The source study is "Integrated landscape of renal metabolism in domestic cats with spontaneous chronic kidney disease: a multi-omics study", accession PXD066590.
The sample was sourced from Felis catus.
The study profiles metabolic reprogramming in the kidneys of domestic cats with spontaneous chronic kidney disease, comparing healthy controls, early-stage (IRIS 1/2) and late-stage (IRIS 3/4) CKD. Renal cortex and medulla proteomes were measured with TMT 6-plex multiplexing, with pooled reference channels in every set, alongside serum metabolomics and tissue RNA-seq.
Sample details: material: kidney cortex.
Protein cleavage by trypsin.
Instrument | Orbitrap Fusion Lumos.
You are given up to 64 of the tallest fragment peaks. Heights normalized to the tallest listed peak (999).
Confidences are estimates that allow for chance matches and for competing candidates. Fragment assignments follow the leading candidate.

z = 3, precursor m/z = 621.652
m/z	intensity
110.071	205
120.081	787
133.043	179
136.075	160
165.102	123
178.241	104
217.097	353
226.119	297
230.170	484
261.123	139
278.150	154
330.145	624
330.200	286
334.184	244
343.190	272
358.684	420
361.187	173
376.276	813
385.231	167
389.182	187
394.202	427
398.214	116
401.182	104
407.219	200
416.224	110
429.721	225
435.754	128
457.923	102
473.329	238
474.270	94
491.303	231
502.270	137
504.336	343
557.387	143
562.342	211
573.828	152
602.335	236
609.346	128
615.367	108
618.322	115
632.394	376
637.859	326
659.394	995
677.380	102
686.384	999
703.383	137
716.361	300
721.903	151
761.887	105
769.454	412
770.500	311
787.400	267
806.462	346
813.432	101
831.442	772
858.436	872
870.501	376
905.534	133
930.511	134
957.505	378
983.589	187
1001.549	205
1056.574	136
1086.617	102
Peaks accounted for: 110.071 is imm(H), 120.081 is imm(F), 133.043 is imm(C(cam)), 136.075 is imm(Y), 226.119 is int. APG, 230.170 is tag ion, 261.123 is b2, 376.276 is y1, 385.231 is y4^2+, 389.182 is int. PGAY, 435.754 is y5^2+, 502.270 is int. PGAYL, 504.336 is y2, 573.828 is y7^2+, 609.346 is y8^2+, 615.367 is y3-17, 632.394 is y3, 637.859 is y9^2+, 677.380 is y10-18^2+, 686.384 is y10^2+, 721.903 is y11^2+, 769.454 is y4, 870.501 is y5, 983.589 is y6
Plausible peptides:
* [+42.0106]-AFC[+57.0215]APGAYLTHQQK[+229.1629] (almost certain)
Elemental formula: C81[13C]4H128N21[15N]O23S; Monoisotopic mass: 1861.9348 Da; Matched intensity: 41%; Bond coverage: 12 of 13; Species: Felis catus; Precursor neutral mass: 1861.934 Da; Stretches of unproven order: A1-F2